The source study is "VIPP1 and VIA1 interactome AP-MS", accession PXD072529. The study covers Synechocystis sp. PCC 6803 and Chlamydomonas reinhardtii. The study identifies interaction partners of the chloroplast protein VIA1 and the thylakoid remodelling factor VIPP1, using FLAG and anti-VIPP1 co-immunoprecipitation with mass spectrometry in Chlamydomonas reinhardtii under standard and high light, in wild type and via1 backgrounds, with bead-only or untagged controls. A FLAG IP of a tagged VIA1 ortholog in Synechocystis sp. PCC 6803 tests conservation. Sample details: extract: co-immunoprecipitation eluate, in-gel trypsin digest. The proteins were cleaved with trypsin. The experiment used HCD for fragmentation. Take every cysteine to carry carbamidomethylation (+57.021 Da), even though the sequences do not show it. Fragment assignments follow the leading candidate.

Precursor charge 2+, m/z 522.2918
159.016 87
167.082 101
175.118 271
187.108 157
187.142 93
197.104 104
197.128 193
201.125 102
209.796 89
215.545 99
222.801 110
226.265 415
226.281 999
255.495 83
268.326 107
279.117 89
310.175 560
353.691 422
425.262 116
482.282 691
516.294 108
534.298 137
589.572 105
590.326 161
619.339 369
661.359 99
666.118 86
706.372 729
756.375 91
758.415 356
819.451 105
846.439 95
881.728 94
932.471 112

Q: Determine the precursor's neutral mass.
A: In daltons, 1042.569, from (m/z − 1.00728) × 2.

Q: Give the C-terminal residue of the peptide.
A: It is arginine (R).

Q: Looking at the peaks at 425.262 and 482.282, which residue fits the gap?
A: Here the gap is 57.020, a match for glycine (G) with its residue mass of 57.021.

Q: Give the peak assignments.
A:
| m/z | ion |
|---|---|
| 175.118 | y(1) |
| 197.128 | a(2) |
| 201.125 | internal-IS |
| 310.175 | y(5)++ |
| 353.691 | y(6)++ |
| 425.262 | y(3) |
| 482.282 | y(4) |
| 619.339 | y(5) |
| 706.372 | y(6) |
| 756.375 | b(7) |
| 819.451 | y(7) |

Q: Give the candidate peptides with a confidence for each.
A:
  (pyro)-QLISHGHIR | firm

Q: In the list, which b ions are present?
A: b7.

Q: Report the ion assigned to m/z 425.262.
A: You are looking at y(3) at m/z 425.262, which corresponds to the last 3 residues (HIR), charge 1+.

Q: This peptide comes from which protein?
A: Small ribosomal subunit protein uS4c (rps4, P48270, Chlamydomonas reinhardtii), residues 130 to 138.

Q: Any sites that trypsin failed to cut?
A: No, none.